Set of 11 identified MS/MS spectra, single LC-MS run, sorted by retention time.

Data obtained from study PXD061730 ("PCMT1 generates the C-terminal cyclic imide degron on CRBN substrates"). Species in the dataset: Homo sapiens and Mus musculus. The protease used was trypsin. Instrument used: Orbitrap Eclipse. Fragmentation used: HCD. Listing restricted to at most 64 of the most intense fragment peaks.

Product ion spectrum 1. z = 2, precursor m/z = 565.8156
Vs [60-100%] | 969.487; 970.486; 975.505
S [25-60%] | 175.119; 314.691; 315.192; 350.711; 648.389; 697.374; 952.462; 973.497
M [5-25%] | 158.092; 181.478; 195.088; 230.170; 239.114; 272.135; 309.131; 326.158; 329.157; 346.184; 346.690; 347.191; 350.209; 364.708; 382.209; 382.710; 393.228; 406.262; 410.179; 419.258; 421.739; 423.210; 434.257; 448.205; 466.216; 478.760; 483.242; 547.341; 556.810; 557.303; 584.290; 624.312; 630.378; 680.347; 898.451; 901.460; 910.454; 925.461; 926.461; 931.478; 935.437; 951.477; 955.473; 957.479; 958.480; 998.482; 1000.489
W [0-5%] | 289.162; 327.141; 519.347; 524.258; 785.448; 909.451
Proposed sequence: (tmtpro)-EITHGNR
Est. probability: 99%
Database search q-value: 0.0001 | Precursor neutral mass: 1129.617 Da
Fragment ions: {"y1-NH3": 158.092, "y1": 175.119, "y2-NH3": 272.135, "y2": 289.162, "internal HGN": 309.131, "y3-NH3": 329.157, "y3": 346.184, "b4++": 393.228, "a1": 406.262, "internal THGN": 410.179, "b5++": 421.739, "b1": 434.257, "y4-NH3": 466.216, "b6++": 478.760, "y4": 483.242, "a2": 519.347, "b2": 547.341, "precursor-H2O++": 556.810, "precursor-NH3++": 557.303, "y5": 584.290, "b3-H2O": 630.378, "b3": 648.389, "y6-NH3": 680.347, "y6": 697.374, "b4": 785.448}

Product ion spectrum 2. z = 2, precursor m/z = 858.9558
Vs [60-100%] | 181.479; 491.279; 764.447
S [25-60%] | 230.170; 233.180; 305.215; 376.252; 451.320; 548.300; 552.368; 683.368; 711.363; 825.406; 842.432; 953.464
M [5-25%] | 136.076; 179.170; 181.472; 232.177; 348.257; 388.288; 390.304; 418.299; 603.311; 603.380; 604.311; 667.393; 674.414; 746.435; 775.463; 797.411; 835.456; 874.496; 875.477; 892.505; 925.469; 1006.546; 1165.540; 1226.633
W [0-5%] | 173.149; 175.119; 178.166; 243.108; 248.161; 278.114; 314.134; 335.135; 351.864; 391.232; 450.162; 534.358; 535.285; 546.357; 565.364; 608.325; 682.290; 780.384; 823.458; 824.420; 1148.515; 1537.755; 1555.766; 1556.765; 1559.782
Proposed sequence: (tmtpro)-ADGYNQPDTK(tmtpro)
Est. probability: 99%
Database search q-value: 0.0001 | Precursor neutral mass: 1715.897 Da
Fragment ions: {"imm. Y": 136.076, "internal NQ": 243.108, "internal YN": 278.114, "whole tag": 305.215, "internal PDT": 314.134, "internal GYN": 335.135, "a1": 348.257, "b1": 376.252, "internal DGYN": 450.162, "y1": 451.320, "b2": 491.279, "y2-H2O": 534.358, "b3": 548.300, "y2": 552.368, "y3": 667.393, "a4": 683.368, "b4": 711.363, "y4-H2O": 746.435, "y4": 764.447, "a5": 797.411, "b5": 825.406, "y5-H2O": 874.496, "y5-NH3": 875.477, "y5": 892.505, "a6": 925.469, "b6": 953.464, "y6": 1006.546, "b8-NH3": 1148.515, "b8": 1165.540, "y8": 1226.633}

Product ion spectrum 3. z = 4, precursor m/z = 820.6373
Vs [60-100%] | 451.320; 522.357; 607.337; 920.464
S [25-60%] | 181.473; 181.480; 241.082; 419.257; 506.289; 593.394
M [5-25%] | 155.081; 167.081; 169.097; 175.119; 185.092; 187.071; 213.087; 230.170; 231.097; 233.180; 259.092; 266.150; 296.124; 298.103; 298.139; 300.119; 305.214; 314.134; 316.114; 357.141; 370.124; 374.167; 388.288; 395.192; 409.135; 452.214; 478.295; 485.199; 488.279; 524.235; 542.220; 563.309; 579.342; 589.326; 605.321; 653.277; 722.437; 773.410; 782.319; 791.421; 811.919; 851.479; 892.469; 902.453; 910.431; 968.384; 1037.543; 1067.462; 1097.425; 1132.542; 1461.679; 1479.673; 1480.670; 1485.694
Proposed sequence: (tmtpro)-NSTPSEPDSGQGPPAEEEEGEEEAAK(tmtpro)
Est. probability: 99%
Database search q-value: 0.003 | Precursor neutral mass: 3278.520 Da
Fragment ions: {"internal GP": 155.081, "internal PS-H2O": 167.081, "internal PA": 169.097, "internal PS": 185.092, "internal EG": 187.071, "internal PD": 213.087, "internal EE-CO": 231.097, "internal EE-H2O": 241.082, "internal EE": 259.092, "internal PPA": 266.150, "internal PSE-H2O": 296.124, "internal EEG-H2O": 298.103, "internal PAE": 298.139, "internal PDS": 300.119, "whole tag": 305.214, "internal PSE": 314.134, "internal EEG": 316.114, "internal PDSG": 357.141, "internal PPAE": 395.192, "b1": 419.257, "y1": 451.320, "a2": 478.295, "internal PDSGQ": 485.199, "b2-H2O": 488.279, "b2": 506.289, "y2": 522.357, "internal PPAEE": 524.235, "internal PDSGQG": 542.220, "a3": 579.342, "b3-H2O": 589.326, "y3": 593.394, "b3": 607.337, "internal PPAEEE": 653.277, "y4": 722.437, "b5-H2O": 773.410, "b5": 791.421, "y5": 851.479, "a6": 892.469, "b6-H2O": 902.453, "b6": 920.464, "y7": 1037.543, "b8": 1132.542, "b12": 1461.679}

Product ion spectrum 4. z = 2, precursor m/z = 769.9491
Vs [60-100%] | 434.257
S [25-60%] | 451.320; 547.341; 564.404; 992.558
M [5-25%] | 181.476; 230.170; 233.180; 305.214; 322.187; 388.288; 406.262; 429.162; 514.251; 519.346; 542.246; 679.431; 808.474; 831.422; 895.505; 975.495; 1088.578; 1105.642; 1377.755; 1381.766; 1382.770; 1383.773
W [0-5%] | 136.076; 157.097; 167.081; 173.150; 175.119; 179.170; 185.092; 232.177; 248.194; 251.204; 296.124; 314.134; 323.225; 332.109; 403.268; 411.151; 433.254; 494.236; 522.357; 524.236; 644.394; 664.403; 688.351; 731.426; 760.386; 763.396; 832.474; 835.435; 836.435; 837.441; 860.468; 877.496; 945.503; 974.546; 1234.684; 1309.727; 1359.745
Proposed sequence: (tmtpro)-ELPSEDLK(tmtpro)
Est. probability: 99%
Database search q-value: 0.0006 | Precursor neutral mass: 1537.884 Da
Fragment ions: {"internal PS-CO": 157.097, "internal PS-H2O": 167.081, "internal PS": 185.092, "internal PSE-H2O": 296.124, "whole tag": 305.214, "internal PSE": 314.134, "internal SED": 332.109, "a1": 406.262, "internal PSED": 429.162, "b1": 434.257, "y1": 451.320, "a2": 519.346, "internal PSEDL": 542.246, "b2": 547.341, "y2": 564.404, "b3": 644.394, "y3": 679.431, "b4": 731.426, "y4": 808.474, "a5": 832.474, "b5": 860.468, "y5-H2O": 877.496, "y5": 895.505, "y6-H2O": 974.546, "b6": 975.495, "y6": 992.558, "b7": 1088.578, "y7": 1105.642}

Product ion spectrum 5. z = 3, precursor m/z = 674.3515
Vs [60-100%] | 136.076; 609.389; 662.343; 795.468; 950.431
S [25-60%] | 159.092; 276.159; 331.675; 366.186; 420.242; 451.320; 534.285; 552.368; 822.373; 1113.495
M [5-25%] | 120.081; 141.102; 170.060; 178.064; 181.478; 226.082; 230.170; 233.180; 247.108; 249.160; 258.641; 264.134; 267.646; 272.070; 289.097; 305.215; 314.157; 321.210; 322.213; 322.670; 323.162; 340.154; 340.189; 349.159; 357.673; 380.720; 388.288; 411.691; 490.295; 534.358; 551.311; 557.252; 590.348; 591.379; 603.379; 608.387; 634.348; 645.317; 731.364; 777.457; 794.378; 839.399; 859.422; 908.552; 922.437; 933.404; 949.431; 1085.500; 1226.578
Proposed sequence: (tmtpro)-DNQC(cam)QYIWGTK(tmtpro)
Est. probability: 99%
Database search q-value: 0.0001 | Precursor neutral mass: 2020.033 Da
Fragment ions: {"imm. Y": 136.076, "imm. W": 159.092, "internal QC(cam)": 289.097, "whole tag": 305.215, "b1": 420.242, "y1": 451.320, "b2": 534.285, "y2-H2O": 534.358, "y2": 552.368, "y3-H2O": 591.379, "y3": 609.389, "a3": 634.348, "b3-NH3": 645.317, "b3": 662.343, "y4-H2O": 777.457, "a4": 794.378, "y4": 795.468, "b4": 822.373, "y5": 908.552, "a5": 922.437, "b5-NH3": 933.404, "b5": 950.431, "a6": 1085.500, "b6": 1113.495, "b7": 1226.578}

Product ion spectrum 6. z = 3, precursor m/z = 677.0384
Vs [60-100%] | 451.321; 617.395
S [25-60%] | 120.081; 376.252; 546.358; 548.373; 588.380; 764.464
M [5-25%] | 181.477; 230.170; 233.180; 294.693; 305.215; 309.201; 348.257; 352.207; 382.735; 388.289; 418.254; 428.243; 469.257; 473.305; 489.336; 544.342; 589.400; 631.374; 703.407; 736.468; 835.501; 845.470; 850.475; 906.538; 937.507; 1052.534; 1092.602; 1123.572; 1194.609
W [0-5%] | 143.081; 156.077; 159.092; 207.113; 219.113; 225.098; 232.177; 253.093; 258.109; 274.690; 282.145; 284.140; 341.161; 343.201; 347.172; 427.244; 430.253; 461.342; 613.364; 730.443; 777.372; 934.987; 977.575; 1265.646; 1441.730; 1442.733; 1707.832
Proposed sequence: (tmtpro)-AIGAFAAADSFDHK(tmtpro)
Est. probability: 99%
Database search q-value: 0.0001 | Precursor neutral mass: 2028.093 Da
Fragment ions: {"imm. F": 120.081, "internal AA": 143.081, "internal AF": 219.113, "internal DH-CO": 225.098, "internal DH": 253.093, "internal AAD": 258.109, "y2++": 294.693, "whole tag": 305.215, "y3-H2O++": 343.201, "internal GAFA": 347.172, "a1": 348.257, "y3++": 352.207, "b1": 376.252, "y1": 451.321, "a2": 461.342, "y5++": 469.257, "b2": 489.336, "b3": 546.358, "y2": 588.380, "a4": 589.400, "b4": 617.395, "y3": 703.407, "a5": 736.468, "b5": 764.464, "b6": 835.501, "y4": 850.475, "b7": 906.538, "y5": 937.507, "b8": 977.575, "y6": 1052.534, "b9": 1092.602, "y7": 1123.572, "y8": 1194.609, "y9": 1265.646, "b12": 1441.730, "b12 isotope": 1442.733}

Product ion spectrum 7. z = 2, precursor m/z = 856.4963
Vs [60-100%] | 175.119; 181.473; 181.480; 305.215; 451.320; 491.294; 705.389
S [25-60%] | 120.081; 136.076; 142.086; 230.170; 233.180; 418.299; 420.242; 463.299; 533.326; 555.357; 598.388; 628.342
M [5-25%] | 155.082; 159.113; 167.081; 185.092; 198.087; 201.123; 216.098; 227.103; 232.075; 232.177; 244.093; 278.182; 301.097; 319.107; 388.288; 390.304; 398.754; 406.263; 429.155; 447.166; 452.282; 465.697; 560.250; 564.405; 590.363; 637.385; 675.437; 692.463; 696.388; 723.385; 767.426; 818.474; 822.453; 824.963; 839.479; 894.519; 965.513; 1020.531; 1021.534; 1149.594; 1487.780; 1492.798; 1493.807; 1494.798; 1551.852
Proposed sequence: (tmtpro)-WVDISDQLK(tmtpro)
Est. probability: 99%
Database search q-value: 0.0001 | Precursor neutral mass: 1710.978 Da
Fragment ions: {"whole tag": 305.215, "y1": 451.320, "a1": 463.299, "b1": 491.294, "y2": 564.405, "b2": 590.363, "y3-NH3": 675.437, "y3": 692.463, "b3": 705.389, "b4": 818.474, "y5": 894.519, "b6": 1020.531}

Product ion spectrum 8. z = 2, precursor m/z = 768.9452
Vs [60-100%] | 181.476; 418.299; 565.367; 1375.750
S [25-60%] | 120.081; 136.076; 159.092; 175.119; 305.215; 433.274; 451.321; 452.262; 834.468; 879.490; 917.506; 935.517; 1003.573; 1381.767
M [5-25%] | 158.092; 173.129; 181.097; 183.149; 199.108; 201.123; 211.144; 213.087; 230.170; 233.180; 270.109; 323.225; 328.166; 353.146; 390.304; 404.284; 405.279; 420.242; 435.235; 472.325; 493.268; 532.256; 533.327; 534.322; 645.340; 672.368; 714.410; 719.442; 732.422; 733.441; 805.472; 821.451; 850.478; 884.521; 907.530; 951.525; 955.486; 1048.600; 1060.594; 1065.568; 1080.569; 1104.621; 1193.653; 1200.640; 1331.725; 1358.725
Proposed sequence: (tmtpro)-QTPTFWILAR
Est. probability: 99%
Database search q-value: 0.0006 | Precursor neutral mass: 1535.876 Da
Fragment ions: {"imm. F": 120.081, "y1-NH3": 158.092, "imm. W": 159.092, "y1": 175.119, "whole tag": 305.215, "a1": 405.279, "b1": 433.274, "y4": 472.325, "internal PTFW": 532.256, "b2": 534.322, "internal PTFWI": 645.340, "b4-H2O": 714.410, "b4": 732.422, "y6": 805.472, "b5": 879.490, "y8": 1003.573, "b6": 1065.568, "y9": 1104.621}

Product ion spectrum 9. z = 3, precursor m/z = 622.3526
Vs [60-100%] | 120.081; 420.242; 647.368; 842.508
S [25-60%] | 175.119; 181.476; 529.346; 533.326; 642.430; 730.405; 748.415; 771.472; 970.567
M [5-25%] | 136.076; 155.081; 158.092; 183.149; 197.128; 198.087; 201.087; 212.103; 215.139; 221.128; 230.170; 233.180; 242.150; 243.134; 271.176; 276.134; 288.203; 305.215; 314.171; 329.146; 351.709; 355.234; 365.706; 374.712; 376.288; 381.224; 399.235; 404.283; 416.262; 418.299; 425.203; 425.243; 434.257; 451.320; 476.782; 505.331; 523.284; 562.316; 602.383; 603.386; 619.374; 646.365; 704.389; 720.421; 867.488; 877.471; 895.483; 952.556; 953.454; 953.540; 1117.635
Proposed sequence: (tmtpro)-DINTFQAEILQLR
Est. probability: 99%
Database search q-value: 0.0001 | Precursor neutral mass: 1864.036 Da
Fragment ions: {"imm. F": 120.081, "y1-NH3": 158.092, "y1": 175.119, "internal AE": 201.087, "internal EI-CO": 215.139, "internal LQ": 242.150, "internal EI": 243.134, "y2-NH3": 271.176, "internal FQ": 276.134, "y2": 288.203, "whole tag": 305.215, "internal AEI": 314.171, "internal QAE": 329.146, "internal ILQ": 355.234, "y3-NH3": 399.235, "y3": 416.262, "b1": 420.242, "y8-H2O++": 476.782, "a2": 505.331, "y4": 529.346, "b2": 533.326, "a3": 619.374, "y5": 642.430, "b3": 647.368, "a4": 720.421, "b4-H2O": 730.405, "b4": 748.415, "y6": 771.472, "y7": 842.508, "a5": 867.488, "b5-H2O": 877.471, "b5": 895.483, "y8-H2O": 952.556, "y8-NH3": 953.540, "y8": 970.567, "y9": 1117.635}

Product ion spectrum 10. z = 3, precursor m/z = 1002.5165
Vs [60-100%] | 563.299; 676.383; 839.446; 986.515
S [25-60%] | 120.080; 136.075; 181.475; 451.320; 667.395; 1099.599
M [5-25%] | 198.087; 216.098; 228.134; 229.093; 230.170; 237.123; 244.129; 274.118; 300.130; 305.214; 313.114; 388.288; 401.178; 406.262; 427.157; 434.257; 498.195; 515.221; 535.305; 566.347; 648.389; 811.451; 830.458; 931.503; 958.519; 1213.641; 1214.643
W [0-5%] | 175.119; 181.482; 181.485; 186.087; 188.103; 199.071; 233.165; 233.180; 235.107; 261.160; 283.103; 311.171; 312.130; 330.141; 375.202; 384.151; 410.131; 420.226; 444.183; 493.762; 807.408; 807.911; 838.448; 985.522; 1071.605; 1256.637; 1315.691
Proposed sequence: (tmtpro)-EEIYFLNTNNAFSGVATYTDK(tmtpro)
Est. probability: 99%
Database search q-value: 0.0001 | Precursor neutral mass: 3004.528 Da
Fragment ions: {"imm. F": 120.080, "imm. Y": 136.075, "internal NA": 186.087, "internal NT-CO": 188.103, "internal NT-H2O": 198.087, "internal NT": 216.098, "internal LN": 228.134, "internal NN": 229.093, "internal FL-CO": 233.165, "internal FS": 235.107, "internal SGV": 244.129, "internal FL": 261.160, "internal NNA": 300.130, "whole tag": 305.214, "internal NTN-H2O": 312.130, "internal NTN": 330.141, "internal FLN": 375.202, "internal TNNA": 401.178, "a1": 406.262, "b1": 434.257, "internal NTNN": 444.183, "y1": 451.320, "a2": 535.305, "b2": 563.299, "y2": 566.347, "a3": 648.389, "y3": 667.395, "b3": 676.383, "a4": 811.451, "y4": 830.458, "b4": 839.446, "y5": 931.503, "a5": 958.519, "y6-NH3": 985.522, "b5": 986.515, "a6": 1071.605, "b6": 1099.599, "b7": 1213.641, "b7 isotope": 1214.643}

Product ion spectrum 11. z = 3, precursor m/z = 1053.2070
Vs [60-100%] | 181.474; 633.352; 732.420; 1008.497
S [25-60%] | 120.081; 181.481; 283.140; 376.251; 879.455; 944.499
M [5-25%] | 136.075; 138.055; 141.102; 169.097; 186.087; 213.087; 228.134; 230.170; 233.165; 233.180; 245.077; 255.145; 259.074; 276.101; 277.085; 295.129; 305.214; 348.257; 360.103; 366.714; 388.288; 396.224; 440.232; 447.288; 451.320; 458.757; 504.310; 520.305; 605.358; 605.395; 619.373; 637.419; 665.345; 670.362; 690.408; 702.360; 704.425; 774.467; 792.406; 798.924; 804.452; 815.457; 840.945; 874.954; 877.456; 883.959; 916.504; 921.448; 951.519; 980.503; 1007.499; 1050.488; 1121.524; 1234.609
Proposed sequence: (tmtpro)-AAGEVM(ox)EPANLLAEEK(tmtpro)DEDLLFE
Est. probability: 90%
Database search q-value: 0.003 | Precursor neutral mass: 3156.599 Da
Fragment ions: {"imm. F": 120.081, "internal PAN": 283.140, "y2": 295.129, "whole tag": 305.214, "a1": 348.257, "internal DED": 360.103, "b1": 376.251, "internal PANL": 396.224, "b2": 447.288, "b3": 504.310, "a4": 605.358, "b4": 633.352, "a5": 704.425, "b5": 732.420, "internal K(tmtpro)DED": 792.406, "b6-CH4SO": 815.457, "b6": 879.455, "b7-CH4SO": 944.499, "a7": 980.503, "b7": 1008.497}
Another precursor seems to contribute: (tmtpro)-TNVANFPGHSGPITSIAFSENGYYLATAADDSSVK(tmtpro), 4+, precursor 1053.28. Ions: y1 451.320, b2 520.305, b3 619.373, y3 637.419, b4 690.408, b5 804.452, b6 951.519